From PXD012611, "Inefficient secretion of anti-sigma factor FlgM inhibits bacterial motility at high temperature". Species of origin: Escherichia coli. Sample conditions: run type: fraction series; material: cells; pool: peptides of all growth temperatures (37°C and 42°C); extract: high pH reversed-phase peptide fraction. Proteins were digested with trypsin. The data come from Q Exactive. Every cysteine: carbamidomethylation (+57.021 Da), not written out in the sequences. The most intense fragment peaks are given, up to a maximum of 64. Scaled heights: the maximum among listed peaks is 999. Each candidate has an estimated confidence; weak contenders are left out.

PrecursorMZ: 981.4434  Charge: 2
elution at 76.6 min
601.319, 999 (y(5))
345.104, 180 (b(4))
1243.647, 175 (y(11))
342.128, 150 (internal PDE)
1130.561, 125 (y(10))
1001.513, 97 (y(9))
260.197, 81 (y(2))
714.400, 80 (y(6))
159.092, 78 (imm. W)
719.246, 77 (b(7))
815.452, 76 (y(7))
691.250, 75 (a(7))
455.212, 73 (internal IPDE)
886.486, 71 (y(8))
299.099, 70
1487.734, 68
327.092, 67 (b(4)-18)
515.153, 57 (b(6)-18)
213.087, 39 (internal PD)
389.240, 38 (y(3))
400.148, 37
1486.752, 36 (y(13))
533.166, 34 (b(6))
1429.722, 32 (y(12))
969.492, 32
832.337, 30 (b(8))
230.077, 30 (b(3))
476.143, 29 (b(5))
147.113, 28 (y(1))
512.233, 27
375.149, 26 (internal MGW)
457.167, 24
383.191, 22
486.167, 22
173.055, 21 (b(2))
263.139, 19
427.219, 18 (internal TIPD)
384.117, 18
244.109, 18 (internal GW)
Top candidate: N[Deamidated]GGDMGWLEDATIPDELK
P(correct): 99%
Mods: deamidation on N1
Mass error: -0.1 ppm
Matched intensity: 89%
Cleavages seen: 15 of 17
Protein: Periplasmic chaperone PpiD (ppiD, P0ADY1)
Protein positions: 311-328
Observed mass: 1960.872 Da
Order not fixed by the main ion series: N1-G2, P14-D15